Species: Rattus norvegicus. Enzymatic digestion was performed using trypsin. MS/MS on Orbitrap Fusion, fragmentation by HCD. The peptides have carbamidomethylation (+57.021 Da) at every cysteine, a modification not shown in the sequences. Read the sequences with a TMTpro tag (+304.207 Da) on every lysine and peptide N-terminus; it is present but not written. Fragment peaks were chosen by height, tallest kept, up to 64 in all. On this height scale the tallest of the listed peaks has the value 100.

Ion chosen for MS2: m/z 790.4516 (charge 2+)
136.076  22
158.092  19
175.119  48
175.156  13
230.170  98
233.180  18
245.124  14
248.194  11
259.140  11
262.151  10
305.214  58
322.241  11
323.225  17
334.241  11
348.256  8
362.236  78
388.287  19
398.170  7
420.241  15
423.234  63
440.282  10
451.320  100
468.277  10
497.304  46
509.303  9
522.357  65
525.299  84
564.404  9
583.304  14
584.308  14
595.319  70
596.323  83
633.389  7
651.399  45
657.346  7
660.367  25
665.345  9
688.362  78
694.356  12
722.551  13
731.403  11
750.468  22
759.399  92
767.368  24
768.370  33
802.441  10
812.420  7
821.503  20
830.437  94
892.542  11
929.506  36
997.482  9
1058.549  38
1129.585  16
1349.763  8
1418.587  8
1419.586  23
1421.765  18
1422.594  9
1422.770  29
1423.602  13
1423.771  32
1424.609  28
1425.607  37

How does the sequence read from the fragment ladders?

Given a precursor m/z of 790.4516 and a charge of 2+, the neutral mass equals 1578.889 Da.

y ladder from the C-terminus, baseline water + proton = 19.018:
y1 451.320: +432.302 = K(+304.21)
y2 522.357: +71.037 = A
y3 651.399: +129.042 = E
y4 750.468: +99.069 = V
y5 821.503: +71.035 = A
y6 892.542: +71.039 = A
Between the last y ion and the whole peptide (MH+): 687.35 = a gap (residues unknown)

b ions read from the N-terminal end; the starting point is a proton (1.007):
b1 362.236: +361.229 = G with the terminal +304.21
b2 525.299: +163.063 = Y
b3 688.362: +163.063 = Y
b4 759.399: +71.037 = A
b5 830.437: +71.038 = A
b6 929.506: +99.069 = V
b7 1058.549: +129.043 = E
b8 1129.585: +71.036 = A
Remaining mass between the last b ion and MH+ - H2O: 432.30 = K(+304.21)

Matched peptide: GYYAAVEAK. Calculated mass: 1578.890 Da.

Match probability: 99%
Assigned peaks:
136.076  immonium Y
305.214  whole tag
334.241  a1
362.236  b1
398.170  internal YYA
451.320  y1
497.304  a2
522.357  y2
525.299  b2
633.389  y3-H2O
651.399  y3
660.367  a3
688.362  b3
731.403  a4
750.468  y4
759.399  b4
802.441  a5
812.420  b5-H2O
821.503  y5
830.437  b5
892.542  y6
929.506  b6
1058.549  b7
1129.585  b8